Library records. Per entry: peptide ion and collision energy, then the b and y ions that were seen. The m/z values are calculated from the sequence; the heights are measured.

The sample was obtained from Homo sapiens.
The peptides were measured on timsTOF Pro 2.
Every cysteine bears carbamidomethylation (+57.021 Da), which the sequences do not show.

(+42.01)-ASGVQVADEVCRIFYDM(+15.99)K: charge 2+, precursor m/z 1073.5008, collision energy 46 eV
(258.108,96) (b_3)
(294.148,76) (y_2)
(357.177,69) (b_4)
(409.175,90) (y_3)
(485.235,49) (b_5)
(572.238,100) (y_4)
(584.304,66) (b_6)
(655.341,54) (b_7)
(998.479,29) (b_10)
(1148.523,62) (y_8)
(1491.661,34) (y_11)
(1562.698,18) (y_12)

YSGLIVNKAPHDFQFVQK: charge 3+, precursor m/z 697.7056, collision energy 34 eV
(251.103,50) (b_2)
(308.124,62) (b_3)
(374.240,45) (y_3)
(421.208,100) (b_4)
(456.235,66) (y_7++)
(534.292,89) (b_5)
(573.291,32) (y_9++)
(633.361,38) (b_6)
(648.341,58) (b_12++)
(649.367,71) (y_5)
(672.857,73) (y_11++)
(729.878,61) (y_12++)
(779.412,97) (y_13++)
(785.904,82) (b_14++)
(796.435,6) (y_6)
(835.954,44) (y_14++)
(859.438,68) (b_15++)
(875.499,56) (b_8)
(892.496,72) (y_15++)
(908.973,73) (b_16++)
(911.462,27) (y_7)
(921.007,78) (y_16++)
(946.536,25) (b_9)
(964.523,52) (y_17++)
(973.002,51) (b_17++)
(1048.521,21) (y_8)
(1145.574,38) (y_9)
(1216.611,44) (y_10)
(1458.749,6) (y_12)

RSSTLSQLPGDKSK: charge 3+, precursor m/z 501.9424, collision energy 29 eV
(234.145,38) (y_2)
(316.174,30) (y_6++)
(316.672,51) (b_6++)
(362.240,36) (y_3)
(372.716,30) (y_7++)
(380.701,34) (b_7++)
(432.220,64) (b_4)
(437.243,34) (b_8++)
(477.267,21) (y_4)
(480.261,46) (y_9++)
(534.288,50) (y_5)
(545.304,77) (b_5)
(631.341,100) (y_6)
(632.336,46) (b_6)
(744.425,21) (y_7)
(760.395,87) (b_7)
(872.484,20) (y_8)
(873.479,29) (b_8)
(959.516,30) (y_9)
(1142.580,17) (b_11)

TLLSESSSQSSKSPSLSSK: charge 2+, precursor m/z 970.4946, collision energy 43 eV
(321.177,100) (y_3)
(618.346,40) (y_6)
(631.330,67) (b_6)
(705.378,77) (y_7)
(805.394,48) (b_8)
(833.473,14) (y_8)
(920.505,70) (y_9)
(1007.537,17) (y_10)
(1135.595,67) (y_11)
(1235.611,11) (b_12)
(1322.643,46) (b_13)
(1525.734,32) (y_15)
(1619.812,39) (b_16)

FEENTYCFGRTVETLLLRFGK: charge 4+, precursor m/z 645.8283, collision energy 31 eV
(277.118,47) (b_2)
(474.305,73) (y_8++)
(507.304,71) (y_4)
(520.204,34) (b_4)
(620.388,52) (y_5)
(733.472,49) (y_6)
(745.446,62) (y_13++)
(752.830,55) (b_12++)
(817.351,44) (b_13++)
(818.980,48) (y_14++)
(846.556,38) (y_7)
(898.996,100) (y_15++)
(947.604,14) (y_8)
(980.527,37) (y_16++)
(1031.051,36) (y_17++)
(1037.501,23) (b_17++)
(1076.646,34) (y_9)

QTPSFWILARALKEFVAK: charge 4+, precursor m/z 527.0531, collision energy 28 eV
(230.114,50) (b_2)
(464.287,28) (y_4)
(561.267,34) (b_5)
(566.846,76) (y_10++)
(623.388,67) (y_11++)
(679.930,100) (y_12++)
(721.424,52) (y_6)
(772.969,71) (y_13++)
(846.503,46) (y_14++)
(890.019,59) (y_15++)
(938.546,53) (y_16++)
(1245.768,51) (y_11)

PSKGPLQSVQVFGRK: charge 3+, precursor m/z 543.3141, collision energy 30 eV
(303.214,26) (y_2)
(313.187,28) (b_3)
(360.235,33) (y_3)
(367.719,33) (y_6++)
(370.208,34) (b_4)
(398.222,36) (b_8++)
(417.253,20) (y_7++)
(447.756,7) (b_9++)
(460.769,31) (y_8++)
(507.304,69) (y_4)
(511.785,46) (b_10++)
(524.799,37) (y_9++)
(580.345,49) (b_6)
(581.341,4) (y_10++)
(606.372,98) (y_5)
(629.867,34) (y_11++)
(658.378,41) (y_12++)
(663.364,38) (b_13++)
(708.404,37) (b_7)
(722.425,47) (y_13++)
(734.431,100) (y_6)
(765.941,95) (y_14++)
(795.436,19) (b_8)
(833.499,11) (y_7)
(894.504,30) (b_9)
(920.531,29) (y_8)
(1022.563,36) (b_10)
(1048.590,24) (y_9)
(1161.674,17) (y_10)
(1315.748,31) (y_12)

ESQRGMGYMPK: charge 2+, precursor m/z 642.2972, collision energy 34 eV
(244.166,37) (y_2)
(375.206,38) (y_3)
(501.242,41) (b_4)
(538.269,32) (y_4)
(558.263,37) (b_5)
(595.291,36) (y_5)
(689.304,35) (b_6)
(726.331,24) (y_6)
(746.325,22) (b_7)
(783.353,8) (y_7)
(909.388,88) (b_8)
(939.454,20) (y_8)
(1040.429,100) (b_9)
(1154.545,21) (y_10)

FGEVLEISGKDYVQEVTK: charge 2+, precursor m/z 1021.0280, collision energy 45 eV
(248.160,93) (y_2)
(546.292,30) (b_5)
(604.330,67) (y_5)
(675.335,72) (b_6)
(788.419,77) (b_7)
(866.462,49) (y_7)
(981.489,62) (y_8)
(1060.567,20) (b_10)
(1166.605,43) (y_10)
(1175.594,24) (b_11)
(1253.637,59) (y_11)
(1338.658,58) (b_12)
(1366.721,28) (y_12)
(1437.726,100) (b_13)
(1495.764,9) (y_13)

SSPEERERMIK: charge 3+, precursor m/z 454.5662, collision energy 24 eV
(416.745,12) (y_6++)
(481.266,19) (y_7++)
(545.787,16) (y_8++)
(594.314,100) (y_9++)
(637.830,17) (y_10++)
(676.381,12) (y_5)
(961.525,11) (y_7)

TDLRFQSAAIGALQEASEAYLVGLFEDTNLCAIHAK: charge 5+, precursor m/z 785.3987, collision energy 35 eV
(460.235,100) (b_8++)
(616.325,77) (b_12++)
(794.893,85) (y_14++)
(812.445,39) (y_7)
(844.427,69) (y_15++)
(880.452,59) (b_17++)
(919.463,15) (b_8)
(990.500,52) (b_9)
(1271.605,48) (y_11)